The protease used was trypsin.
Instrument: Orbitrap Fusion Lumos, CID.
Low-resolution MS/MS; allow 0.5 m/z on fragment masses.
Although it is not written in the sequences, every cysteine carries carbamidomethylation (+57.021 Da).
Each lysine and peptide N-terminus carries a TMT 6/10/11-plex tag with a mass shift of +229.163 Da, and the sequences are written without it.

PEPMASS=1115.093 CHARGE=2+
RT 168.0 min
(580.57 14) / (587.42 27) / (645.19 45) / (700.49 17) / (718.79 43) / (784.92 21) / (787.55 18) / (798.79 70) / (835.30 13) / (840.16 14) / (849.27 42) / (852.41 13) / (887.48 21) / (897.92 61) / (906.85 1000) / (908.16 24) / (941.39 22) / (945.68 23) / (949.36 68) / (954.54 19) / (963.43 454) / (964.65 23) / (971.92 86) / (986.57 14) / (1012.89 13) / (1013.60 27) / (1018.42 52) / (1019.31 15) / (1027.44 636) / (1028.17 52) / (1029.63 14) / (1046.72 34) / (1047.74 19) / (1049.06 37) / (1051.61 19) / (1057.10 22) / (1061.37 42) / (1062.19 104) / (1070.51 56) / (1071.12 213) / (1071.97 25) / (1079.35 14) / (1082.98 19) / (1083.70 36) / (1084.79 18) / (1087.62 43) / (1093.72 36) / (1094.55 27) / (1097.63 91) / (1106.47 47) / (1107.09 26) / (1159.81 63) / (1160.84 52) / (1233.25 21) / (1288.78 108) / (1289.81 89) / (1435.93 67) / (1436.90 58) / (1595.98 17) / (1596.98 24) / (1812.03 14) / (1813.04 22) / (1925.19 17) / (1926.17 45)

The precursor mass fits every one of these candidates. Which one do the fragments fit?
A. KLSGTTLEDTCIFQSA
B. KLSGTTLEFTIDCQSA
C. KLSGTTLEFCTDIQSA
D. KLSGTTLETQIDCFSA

Choose C, KLSGTTLEFCTDIQSA. The matched b and y ions number 13 for A, 16 for B, 20 for C and 12 for D.

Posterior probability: 99%
Fragment matches: b1 587.42, b12(2+) 906.85, y8 941.39, b5 945.68, b13(2+) 963.43, b14(2+) 1027.44, b6 1046.72, b6 M+1 1047.74, y9 1070.51, b7 1159.81, b7 M+1 1160.84, b8 1288.78, b8 M+1 1289.81, b9 1435.93, b9 M+1 1436.90, b10 1595.98, b12 1812.03, b13 1925.19